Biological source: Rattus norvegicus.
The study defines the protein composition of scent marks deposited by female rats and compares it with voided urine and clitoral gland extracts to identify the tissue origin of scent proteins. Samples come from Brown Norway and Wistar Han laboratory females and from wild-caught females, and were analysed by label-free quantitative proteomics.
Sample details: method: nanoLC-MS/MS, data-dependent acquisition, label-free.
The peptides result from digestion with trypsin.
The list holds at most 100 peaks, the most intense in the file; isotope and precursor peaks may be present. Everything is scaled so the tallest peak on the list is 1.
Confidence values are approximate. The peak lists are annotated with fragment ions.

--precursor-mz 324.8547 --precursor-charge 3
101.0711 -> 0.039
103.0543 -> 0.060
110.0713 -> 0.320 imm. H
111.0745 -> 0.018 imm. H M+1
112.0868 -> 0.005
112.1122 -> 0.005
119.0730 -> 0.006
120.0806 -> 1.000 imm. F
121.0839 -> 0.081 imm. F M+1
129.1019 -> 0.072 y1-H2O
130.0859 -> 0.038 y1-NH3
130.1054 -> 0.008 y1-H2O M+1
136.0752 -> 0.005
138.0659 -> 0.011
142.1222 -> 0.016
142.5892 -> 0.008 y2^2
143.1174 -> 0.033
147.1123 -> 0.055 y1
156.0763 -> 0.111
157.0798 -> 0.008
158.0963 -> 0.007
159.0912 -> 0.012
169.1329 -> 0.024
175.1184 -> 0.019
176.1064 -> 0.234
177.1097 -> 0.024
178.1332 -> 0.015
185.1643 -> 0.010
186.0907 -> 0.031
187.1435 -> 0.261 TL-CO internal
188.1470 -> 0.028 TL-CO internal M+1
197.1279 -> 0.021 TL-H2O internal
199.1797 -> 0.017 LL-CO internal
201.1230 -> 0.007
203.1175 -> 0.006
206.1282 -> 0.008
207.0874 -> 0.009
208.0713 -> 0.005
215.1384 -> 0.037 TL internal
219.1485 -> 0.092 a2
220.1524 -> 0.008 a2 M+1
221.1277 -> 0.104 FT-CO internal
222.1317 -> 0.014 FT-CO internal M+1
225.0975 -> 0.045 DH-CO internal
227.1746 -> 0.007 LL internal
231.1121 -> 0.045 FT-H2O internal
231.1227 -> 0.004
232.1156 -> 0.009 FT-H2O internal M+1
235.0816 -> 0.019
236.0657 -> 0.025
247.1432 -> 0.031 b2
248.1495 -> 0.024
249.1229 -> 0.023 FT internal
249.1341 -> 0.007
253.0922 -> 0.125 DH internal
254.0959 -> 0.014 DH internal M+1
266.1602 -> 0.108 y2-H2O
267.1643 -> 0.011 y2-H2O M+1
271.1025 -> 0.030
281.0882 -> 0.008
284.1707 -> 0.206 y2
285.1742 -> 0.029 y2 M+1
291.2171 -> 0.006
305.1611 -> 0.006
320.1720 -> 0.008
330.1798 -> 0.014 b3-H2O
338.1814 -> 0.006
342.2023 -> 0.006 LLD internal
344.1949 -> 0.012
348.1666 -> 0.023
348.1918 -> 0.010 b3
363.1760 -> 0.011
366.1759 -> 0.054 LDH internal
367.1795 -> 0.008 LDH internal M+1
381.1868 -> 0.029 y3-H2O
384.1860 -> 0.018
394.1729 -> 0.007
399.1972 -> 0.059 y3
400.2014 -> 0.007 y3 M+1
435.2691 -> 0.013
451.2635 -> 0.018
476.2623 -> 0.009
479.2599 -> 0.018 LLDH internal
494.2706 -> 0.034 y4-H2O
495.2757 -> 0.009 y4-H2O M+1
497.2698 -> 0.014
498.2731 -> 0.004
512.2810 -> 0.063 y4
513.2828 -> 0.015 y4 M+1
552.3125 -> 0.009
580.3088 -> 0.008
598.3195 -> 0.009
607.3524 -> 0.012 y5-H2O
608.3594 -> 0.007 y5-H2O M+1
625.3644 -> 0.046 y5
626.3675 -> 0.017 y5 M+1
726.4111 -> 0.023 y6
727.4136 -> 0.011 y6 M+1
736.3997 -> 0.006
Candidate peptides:
  VFTLLDHK (confidence 0.99)
Modifications: none
Intensity explained: 76%
Bonds covered: 6 of 7
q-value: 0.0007
Measured neutral mass: 971.542 Da
Residues whose order the peaks leave open: V1-F2